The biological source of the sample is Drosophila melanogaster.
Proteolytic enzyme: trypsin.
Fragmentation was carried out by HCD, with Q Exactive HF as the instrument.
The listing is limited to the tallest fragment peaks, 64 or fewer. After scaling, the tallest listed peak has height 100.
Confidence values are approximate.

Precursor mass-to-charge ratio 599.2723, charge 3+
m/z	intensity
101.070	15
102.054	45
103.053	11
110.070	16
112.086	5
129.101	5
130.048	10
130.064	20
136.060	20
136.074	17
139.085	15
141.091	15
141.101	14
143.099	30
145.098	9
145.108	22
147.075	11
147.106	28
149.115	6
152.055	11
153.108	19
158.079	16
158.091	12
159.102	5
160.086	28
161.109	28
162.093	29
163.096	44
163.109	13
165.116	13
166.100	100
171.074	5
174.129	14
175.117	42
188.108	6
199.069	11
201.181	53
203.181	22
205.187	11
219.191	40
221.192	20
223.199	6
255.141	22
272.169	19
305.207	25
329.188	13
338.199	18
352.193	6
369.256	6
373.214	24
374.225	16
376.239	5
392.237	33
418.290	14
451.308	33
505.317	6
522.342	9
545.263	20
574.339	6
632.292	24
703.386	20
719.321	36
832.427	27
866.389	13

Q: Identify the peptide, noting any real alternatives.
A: [+304.2054]-SIS[+79.9663]EEFSSGDTPR
ID confidence: very strong, 98%
Also possible: n/a

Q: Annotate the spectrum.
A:
  102.05 immonium E
  175.12 y1
  719.32 y7
  392.24 b1
  832.43 b5-H3PO4
  305.21 whole tag
  373.21 y3
  632.29 y6
  255.14 y2-NH3
  703.39 b4-H3PO4
  545.26 y5
  272.17 y2
  866.39 y8
  158.09 y1-NH3
  505.32 b2
  574.34 b3-H3PO4
  112.09 immonium R-NH3

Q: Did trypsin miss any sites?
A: No, none.

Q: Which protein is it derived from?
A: Diacylglycerol kinase (Dmel\CG31140, A0A0B4KHZ4), residues 741 to 753 (shared; other genes: 1).

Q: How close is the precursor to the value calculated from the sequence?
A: m/z calculated: 599.2733. Resulting error: -1.6 ppm.